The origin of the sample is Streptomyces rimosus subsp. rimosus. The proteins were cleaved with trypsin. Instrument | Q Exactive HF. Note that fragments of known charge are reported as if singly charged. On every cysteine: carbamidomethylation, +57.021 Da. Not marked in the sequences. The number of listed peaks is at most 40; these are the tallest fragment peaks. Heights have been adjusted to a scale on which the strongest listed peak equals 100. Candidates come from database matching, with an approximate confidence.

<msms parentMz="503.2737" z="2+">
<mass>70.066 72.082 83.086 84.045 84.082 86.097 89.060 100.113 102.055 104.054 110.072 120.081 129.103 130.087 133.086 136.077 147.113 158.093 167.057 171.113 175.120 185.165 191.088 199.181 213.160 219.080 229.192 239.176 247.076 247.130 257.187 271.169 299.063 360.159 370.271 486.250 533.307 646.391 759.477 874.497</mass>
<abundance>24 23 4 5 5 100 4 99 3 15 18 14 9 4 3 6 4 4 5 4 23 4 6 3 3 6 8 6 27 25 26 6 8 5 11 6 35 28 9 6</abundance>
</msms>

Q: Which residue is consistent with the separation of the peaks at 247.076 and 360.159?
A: The two peaks differ by 113.083; this matches leucine or isoleucine (L/I), residue mass 113.084.

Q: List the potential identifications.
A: {"MDILGTSLR": "99%"}

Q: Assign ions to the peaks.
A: 175.120 = y1 | 533.307 = y5 | 646.391 = y6 | 759.477 = y7 | 874.497 = y8 | 247.076 = b2 | 360.159 = b3 | 158.093 = y1-NH3 | 219.080 = a2 | 171.113 = internal LG | 86.097 = imm(L/I) | 104.054 = imm(M)

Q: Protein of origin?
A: Glyoxalase-like domain protein (SRIMR7_07035, A0ABY3YVT3), residues 1 to 9.

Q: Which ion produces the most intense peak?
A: The ion imm(L/I) accounts for m/z 86.097: the immonium ion of leucine or isoleucine.

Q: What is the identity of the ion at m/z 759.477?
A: Ion y7 is the peak at m/z 759.477: the last 7 residues (ILGTSLR), charge 1+.